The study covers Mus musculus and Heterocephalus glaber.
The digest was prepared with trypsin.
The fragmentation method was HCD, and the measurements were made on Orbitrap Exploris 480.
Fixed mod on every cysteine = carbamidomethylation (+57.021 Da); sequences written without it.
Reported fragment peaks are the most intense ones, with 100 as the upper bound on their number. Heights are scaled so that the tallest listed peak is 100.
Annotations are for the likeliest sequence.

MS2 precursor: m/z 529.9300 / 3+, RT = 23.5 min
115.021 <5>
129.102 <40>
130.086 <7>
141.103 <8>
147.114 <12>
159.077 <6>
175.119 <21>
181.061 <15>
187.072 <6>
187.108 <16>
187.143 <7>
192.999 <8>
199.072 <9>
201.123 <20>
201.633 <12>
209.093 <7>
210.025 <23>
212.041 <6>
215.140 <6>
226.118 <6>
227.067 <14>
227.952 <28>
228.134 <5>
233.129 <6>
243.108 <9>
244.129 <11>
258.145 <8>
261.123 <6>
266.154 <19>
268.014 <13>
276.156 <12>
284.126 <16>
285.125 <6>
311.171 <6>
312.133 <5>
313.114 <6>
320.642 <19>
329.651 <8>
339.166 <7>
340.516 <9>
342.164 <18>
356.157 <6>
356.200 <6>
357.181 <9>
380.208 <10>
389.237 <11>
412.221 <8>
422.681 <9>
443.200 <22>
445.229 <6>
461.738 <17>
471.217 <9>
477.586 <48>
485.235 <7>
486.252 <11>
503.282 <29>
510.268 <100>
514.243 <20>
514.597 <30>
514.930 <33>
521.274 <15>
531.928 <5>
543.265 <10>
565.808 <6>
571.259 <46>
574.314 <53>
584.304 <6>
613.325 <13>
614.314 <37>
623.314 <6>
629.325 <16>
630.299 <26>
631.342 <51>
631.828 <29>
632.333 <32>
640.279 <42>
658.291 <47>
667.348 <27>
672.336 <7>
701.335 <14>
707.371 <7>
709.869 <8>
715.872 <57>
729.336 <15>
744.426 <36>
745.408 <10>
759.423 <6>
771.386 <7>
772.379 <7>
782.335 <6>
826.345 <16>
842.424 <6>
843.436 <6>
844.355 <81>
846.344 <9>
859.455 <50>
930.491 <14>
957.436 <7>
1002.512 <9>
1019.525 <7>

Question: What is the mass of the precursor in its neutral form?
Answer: With 1.00728 as the proton mass, (m/z − 1.00728) × 3 = 1586.768 Da.

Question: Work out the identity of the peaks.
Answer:
y1 +K	147.114
y2 +E	276.156
y3 +L	389.237
y4 +N	503.282
y5 +Q	631.342
y6 +I	744.426
y7 +D	859.455
y8 +A	930.491
b5	443.200
b6 +A	514.243
b7 +G	571.259
b8 +S	658.291
b8^2	329.651
b9 +A	729.336
b10 +D	844.355
b10^2	422.681
b11 +I	957.436
y1-H2O	129.102
y1-NH3	130.086
y2-H2O	258.145
y4-NH3	486.252
y5-NH3	614.314
y7-NH3	842.424
b8-H2O	640.279
b8-H2O^2	320.642
b10-H2O	826.345
a7	543.265
a8	630.299
a9	701.335
internal QNLE	485.235

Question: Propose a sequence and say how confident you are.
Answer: GGRGDAGSADIQNLEK
Estimated confidence: firm
Close rivals: none in contention

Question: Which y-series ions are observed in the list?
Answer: y1, y2, y3, y4, y5, y6, y7 and y8.

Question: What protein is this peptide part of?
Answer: Signal recognition particle receptor subunit beta (Srprb, G5BQA8, Heterocephalus glaber), residues 250 to 265.

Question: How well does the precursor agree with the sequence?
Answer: Since the calculated m/z is 529.9289, the error works out to +2.1 ppm.